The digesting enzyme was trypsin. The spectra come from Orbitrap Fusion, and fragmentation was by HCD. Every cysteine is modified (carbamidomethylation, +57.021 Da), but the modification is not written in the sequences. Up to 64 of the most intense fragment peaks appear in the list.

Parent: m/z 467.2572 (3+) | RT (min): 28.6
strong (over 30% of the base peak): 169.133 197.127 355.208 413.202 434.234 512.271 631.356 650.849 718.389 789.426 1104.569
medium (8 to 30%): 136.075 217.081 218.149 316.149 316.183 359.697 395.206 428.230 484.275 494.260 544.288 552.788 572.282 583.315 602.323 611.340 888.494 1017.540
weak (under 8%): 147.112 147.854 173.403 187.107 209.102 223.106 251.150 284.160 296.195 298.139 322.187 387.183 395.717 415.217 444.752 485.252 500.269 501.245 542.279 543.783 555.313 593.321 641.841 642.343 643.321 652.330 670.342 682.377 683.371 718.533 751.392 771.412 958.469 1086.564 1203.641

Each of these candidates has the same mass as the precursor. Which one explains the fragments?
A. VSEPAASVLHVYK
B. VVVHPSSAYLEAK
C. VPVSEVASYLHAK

Choose C, VPVSEVASYLHAK. Totals of matched b and y ions: 5 for A, 3 for B and 21 for C.

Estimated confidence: 0.99
Peak assignments: 147.112 is y1; 218.149 is y2; 355.208 is y3; 631.356 is y5; 316.183 is y5^2; 718.389 is y6; 359.697 is y6^2; 789.426 is y7; 888.494 is y8; 444.752 is y8^2; 1017.540 is y9; 1104.569 is y10; 552.788 is y10^2; 1203.641 is y11; 602.323 is y11^2; 650.849 is y12^2; 434.234 is y12^3; 197.127 is b2; 296.195 is b3; 512.271 is b5; 611.340 is b6; 682.377 is b7; 771.412 is y7-H2O; 500.269 is y9-H2O^2; 1086.564 is y10-H2O; 543.783 is y10-H2O^2; 641.841 is y12-H2O^2; 494.260 is b5-H2O; 751.392 is b8-H2O; 169.133 is a2; 484.275 is a5; 187.107 is int VS; 209.102 is int HA; 217.081 is int SE; 251.150 is int LH; 284.160 is int PVS; 298.139 is int VSE-H2O; 316.149 is int VSE; 322.187 is int LHA; 413.202 is int PVSE; 415.217 is int VSEV; 485.252 is int YLHA; 501.245 is int SYLH; 136.075 is imm Y